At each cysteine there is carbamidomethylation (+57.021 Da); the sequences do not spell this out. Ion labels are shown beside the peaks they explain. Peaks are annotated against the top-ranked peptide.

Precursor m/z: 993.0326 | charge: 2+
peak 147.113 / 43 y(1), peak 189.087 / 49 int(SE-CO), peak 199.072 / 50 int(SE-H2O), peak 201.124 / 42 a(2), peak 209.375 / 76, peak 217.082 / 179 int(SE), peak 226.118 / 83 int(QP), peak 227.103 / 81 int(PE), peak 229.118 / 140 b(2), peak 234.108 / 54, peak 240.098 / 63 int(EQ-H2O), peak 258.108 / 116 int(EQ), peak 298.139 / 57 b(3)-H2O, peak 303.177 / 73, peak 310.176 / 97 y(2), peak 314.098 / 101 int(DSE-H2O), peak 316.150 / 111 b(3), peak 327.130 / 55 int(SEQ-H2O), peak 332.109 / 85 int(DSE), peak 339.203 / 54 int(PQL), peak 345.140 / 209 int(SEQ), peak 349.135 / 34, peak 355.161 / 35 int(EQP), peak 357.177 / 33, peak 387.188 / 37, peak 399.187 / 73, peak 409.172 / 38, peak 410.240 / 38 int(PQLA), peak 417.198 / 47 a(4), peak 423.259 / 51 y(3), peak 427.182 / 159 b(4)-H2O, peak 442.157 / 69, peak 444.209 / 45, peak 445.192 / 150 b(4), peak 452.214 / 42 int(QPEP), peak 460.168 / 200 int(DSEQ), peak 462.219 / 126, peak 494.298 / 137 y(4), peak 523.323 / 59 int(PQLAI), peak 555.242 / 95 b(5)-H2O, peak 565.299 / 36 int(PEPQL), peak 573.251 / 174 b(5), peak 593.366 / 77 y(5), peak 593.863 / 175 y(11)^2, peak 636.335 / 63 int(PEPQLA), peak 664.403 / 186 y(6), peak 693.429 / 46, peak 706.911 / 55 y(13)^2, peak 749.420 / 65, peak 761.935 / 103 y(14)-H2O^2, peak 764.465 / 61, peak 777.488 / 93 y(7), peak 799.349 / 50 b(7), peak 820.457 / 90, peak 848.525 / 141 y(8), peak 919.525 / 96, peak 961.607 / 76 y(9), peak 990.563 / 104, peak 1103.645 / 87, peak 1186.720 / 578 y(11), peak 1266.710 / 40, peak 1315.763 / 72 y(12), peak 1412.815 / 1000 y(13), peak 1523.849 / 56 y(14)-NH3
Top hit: IDSEQPEPQLAIAVALYK
Posterior probability: 99%
Other contenders: -
Chemical formula: C90H145N21O29
Calculated monoisotopic mass: 1984.0517 Da
Matched intensity: 82%
Cleavages seen: 15 of 17
Source protein: Sll0837 protein (sll0837, P73762)
Protein's organism: Synechocystis sp.
Residues the ladder does not order: I1-D2, P8-Q9

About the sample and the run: The biological material was derived from Synechocystis sp. PCC 6803 substr. GT-I. Sample conditions: strain: PCC 6803 substrain GT-I; material: cells; medium: BG-11; setting: turbidostat photobioreactor, artificial day-night light regime, 7% CO2. Protease used: trypsin. Instrument: Q Exactive HF; fragmentation: HCD.